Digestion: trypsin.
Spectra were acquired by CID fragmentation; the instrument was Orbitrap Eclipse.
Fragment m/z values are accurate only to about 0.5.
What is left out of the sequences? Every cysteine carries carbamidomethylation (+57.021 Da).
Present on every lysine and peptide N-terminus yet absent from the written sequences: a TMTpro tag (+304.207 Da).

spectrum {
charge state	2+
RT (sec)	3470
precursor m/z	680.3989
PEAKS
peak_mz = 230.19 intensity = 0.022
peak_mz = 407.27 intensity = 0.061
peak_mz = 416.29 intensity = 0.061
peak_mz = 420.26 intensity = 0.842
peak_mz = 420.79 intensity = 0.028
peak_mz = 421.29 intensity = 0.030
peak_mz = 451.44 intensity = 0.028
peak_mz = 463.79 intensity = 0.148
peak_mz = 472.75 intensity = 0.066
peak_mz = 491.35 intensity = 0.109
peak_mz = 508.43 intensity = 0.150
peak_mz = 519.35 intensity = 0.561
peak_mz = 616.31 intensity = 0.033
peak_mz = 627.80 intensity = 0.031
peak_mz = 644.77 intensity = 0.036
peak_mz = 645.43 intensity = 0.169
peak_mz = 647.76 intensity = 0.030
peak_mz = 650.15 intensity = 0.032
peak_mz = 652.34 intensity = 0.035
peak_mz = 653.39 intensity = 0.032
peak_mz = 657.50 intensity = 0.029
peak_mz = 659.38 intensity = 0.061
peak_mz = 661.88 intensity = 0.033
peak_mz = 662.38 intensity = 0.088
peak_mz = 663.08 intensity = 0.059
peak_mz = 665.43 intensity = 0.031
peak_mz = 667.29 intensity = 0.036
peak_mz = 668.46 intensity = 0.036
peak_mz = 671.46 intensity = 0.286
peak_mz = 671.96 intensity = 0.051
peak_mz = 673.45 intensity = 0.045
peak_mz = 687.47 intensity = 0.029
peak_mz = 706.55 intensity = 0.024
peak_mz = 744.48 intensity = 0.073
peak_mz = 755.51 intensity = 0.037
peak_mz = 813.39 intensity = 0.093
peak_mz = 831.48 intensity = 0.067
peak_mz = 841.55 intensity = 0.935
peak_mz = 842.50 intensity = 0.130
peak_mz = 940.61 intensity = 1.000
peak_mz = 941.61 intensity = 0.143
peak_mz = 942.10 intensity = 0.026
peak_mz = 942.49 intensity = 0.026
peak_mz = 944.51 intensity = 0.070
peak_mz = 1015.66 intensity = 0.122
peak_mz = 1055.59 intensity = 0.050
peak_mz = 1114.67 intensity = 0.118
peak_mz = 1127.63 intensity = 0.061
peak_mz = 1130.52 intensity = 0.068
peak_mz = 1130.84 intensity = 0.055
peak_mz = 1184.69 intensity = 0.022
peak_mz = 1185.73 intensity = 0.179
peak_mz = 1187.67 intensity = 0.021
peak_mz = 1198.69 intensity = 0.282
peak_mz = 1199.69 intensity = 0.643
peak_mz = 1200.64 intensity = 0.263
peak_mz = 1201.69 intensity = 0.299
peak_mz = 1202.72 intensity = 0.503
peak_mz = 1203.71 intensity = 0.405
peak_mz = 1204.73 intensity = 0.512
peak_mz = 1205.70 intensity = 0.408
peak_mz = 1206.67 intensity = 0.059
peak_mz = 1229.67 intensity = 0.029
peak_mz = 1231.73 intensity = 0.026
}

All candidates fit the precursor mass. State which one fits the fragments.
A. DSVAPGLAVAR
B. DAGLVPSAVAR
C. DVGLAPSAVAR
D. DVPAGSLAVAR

Answer: D
Ion types: b and y; matched: 8 for A, 9 for B, 11 for C and 15 for D.

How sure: secure
Annotated peaks:
m/z 416.29: y(4)+
m/z 673.45: y(7)+
m/z 841.55: y(9)+
m/z 940.61: y(10)+
m/z 420.26: b(1)+
m/z 519.35: b(2)+
m/z 687.47: b(4)+
m/z 831.48: b(6)+
m/z 944.51: b(7)+
m/z 1015.66: b(8)+
m/z 1114.67: b(9)+
m/z 1185.73: b(10)+
m/z 813.39: b(6)-H2O+
m/z 491.35: a(2)+
m/z 659.38: a(4)+
m/z 671.46: precursor-H2O++
m/z 842.50: y(9)+ isotope
m/z 941.61: y(10)+ isotope